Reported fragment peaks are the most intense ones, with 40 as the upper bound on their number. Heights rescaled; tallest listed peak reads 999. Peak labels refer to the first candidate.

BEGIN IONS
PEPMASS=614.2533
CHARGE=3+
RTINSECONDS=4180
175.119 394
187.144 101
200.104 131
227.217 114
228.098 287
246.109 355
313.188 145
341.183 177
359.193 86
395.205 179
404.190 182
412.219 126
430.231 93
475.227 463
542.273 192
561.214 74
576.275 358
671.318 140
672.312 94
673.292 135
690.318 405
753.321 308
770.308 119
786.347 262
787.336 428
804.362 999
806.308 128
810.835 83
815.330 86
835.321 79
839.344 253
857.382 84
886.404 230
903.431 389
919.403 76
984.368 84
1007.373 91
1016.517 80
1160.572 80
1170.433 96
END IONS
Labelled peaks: y1 = 175.12 | y3 = 395.21 | y4 = 542.27 | y5 = 671.32 | y6 = 786.35 | y7 = 857.38 | y12²⁺ = 753.32 | y13²⁺ = 810.84 | y14²⁺ = 839.34 | b8 = 984.37 | b10 = 1170.43
First choice: YGDFRDDDADEFGYR
ID confidence: very strong, 99%
Not ruled out: none in contention
Modifications: none
Formula: C80H105N21O30
Mass error: +2.4 ppm
Explained intensity: 25%
Bond coverage: 9 of 14
Measured neutral mass: 1839.738 Da
Order not shown by the fragments: F4-D8, G13-Y14

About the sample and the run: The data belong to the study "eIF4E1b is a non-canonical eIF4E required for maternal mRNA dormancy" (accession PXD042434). Organism: Danio rerio. Digested with trypsin. The spectra were recorded with HCD fragmentation.